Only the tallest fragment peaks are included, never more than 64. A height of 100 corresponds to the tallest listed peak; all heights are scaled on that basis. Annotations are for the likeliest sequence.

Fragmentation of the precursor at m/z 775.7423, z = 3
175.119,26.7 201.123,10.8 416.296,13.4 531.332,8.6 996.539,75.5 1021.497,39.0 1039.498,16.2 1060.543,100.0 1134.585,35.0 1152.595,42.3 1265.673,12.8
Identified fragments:
- y1 +R, 175.119
- y3 +LK, 416.296
- y4 +D, 531.332
- y9, 1060.543
- b2 +VT, 201.123
- b10, 1039.498
- b11 +L, 1152.595
- b12 +L, 1265.673
- b10-18, 1021.497
- b11-18, 1134.585
Plausible peptides:
1. VTVVDHADTTLLPGEM[Oxidation]VDLKR (90%)
PTMs: oxidation on M16; Elemental formula: C100H169N27O34S; Protein match: DNA-directed RNA polymerase subunit beta' (rpoC, A0AAJ5VCT3); Neutral mass: 2324.205 Da

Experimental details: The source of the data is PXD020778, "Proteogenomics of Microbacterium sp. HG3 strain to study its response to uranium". Taxonomy: Microbacterium sp. enzyme=trypsin. Data were collected on Q Exactive HF.